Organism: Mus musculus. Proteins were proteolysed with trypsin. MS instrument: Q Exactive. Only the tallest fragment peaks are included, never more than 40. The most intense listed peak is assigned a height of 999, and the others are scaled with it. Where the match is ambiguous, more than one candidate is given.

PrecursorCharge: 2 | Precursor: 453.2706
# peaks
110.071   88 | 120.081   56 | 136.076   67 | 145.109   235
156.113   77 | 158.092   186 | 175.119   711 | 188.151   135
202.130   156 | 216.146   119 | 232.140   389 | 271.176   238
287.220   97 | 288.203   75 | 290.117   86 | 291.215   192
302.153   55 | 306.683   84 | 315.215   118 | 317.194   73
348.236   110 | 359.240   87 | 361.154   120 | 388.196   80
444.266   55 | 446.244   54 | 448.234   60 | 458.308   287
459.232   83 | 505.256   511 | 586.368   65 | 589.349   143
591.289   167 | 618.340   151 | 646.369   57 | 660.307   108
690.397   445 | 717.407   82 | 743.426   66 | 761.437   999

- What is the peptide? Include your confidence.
  [iTRAQ4plex]-ATMGILR
Chance of being right: 99%

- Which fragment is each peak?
  175.119: y1+ | 505.256: b4+ | 690.397: y6+ | 458.308: y4+ | 271.176: y2-NH3+ | 145.109: whole tag | 158.092: y1-NH3+ | 618.340: b5+ | 589.349: y5+ | 188.151: a1+ | 216.146: b1+ | 290.117: internal-TMG | 288.203: y2+ | 317.194: b2+ | 448.234: b3+ | 302.153: internal-MGI | 444.266: parent-H2O++